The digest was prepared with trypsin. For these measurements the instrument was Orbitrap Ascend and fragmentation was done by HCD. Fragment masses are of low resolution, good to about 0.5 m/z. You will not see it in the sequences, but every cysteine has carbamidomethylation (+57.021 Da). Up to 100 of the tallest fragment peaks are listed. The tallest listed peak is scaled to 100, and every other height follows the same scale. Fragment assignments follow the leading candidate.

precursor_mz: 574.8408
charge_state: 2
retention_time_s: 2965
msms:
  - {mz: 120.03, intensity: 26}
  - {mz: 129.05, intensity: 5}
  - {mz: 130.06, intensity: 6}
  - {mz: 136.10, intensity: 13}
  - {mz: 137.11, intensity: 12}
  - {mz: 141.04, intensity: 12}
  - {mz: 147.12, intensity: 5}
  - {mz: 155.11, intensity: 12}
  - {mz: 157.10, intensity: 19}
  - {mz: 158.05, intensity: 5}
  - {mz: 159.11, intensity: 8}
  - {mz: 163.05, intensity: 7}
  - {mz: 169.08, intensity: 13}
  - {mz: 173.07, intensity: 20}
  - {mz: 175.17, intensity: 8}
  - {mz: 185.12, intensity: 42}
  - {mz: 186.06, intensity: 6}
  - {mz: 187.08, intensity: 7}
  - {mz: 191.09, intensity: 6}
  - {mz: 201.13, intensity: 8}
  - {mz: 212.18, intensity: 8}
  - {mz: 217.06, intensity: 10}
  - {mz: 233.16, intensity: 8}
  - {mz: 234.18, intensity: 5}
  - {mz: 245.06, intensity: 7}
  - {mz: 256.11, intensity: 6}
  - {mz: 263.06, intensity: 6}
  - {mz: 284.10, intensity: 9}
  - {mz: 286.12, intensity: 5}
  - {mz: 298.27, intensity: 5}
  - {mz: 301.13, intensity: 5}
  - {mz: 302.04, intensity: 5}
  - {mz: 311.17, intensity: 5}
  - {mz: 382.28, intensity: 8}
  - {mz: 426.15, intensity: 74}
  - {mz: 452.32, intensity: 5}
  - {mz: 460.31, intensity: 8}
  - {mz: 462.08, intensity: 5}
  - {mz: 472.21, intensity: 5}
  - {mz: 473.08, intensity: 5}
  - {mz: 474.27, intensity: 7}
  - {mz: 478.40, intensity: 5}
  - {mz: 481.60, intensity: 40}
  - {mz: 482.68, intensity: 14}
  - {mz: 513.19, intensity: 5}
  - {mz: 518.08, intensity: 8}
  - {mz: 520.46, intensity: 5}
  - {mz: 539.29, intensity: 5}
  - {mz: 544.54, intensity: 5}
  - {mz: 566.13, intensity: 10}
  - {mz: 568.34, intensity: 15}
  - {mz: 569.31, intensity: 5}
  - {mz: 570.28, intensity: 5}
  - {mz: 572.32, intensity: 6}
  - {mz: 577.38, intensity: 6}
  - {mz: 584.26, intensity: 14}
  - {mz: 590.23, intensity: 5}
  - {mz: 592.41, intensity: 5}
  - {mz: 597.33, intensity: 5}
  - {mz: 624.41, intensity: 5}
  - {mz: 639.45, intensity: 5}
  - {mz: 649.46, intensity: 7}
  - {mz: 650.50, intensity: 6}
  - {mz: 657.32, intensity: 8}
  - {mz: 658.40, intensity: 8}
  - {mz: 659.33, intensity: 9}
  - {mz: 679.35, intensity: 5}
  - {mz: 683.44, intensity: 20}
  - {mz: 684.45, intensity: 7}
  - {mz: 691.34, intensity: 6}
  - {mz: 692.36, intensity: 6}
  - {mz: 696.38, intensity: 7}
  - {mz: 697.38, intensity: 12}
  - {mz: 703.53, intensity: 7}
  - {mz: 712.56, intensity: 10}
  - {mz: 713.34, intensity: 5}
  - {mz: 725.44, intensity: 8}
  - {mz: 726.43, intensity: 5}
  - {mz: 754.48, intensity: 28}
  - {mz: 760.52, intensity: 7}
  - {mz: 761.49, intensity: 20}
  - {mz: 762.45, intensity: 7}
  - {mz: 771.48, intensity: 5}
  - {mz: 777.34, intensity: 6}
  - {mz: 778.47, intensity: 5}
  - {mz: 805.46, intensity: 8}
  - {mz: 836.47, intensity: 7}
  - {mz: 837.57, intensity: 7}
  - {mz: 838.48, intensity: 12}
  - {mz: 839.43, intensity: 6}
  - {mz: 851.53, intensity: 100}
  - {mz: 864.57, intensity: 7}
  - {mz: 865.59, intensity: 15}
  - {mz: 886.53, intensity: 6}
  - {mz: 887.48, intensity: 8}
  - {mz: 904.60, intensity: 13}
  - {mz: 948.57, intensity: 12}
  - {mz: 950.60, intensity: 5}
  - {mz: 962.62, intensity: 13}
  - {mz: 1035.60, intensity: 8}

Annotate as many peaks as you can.
155.11 [y1], 157.10 [a2], 185.12 [b2], 298.27 [b3], 382.28 [y3], 426.15 [y8^2], 481.60 [y4], 482.68 [y4+i], 566.13 [prec-H2O^2], 568.34 [y5], 569.31 [y5+i], 683.44 [y6], 684.45 [y6+i], 754.48 [y7], 851.53 [y8], 864.57 [b9-NH3], 1035.60 [y10]

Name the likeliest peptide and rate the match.
LALPADSVNIK(+8.01), high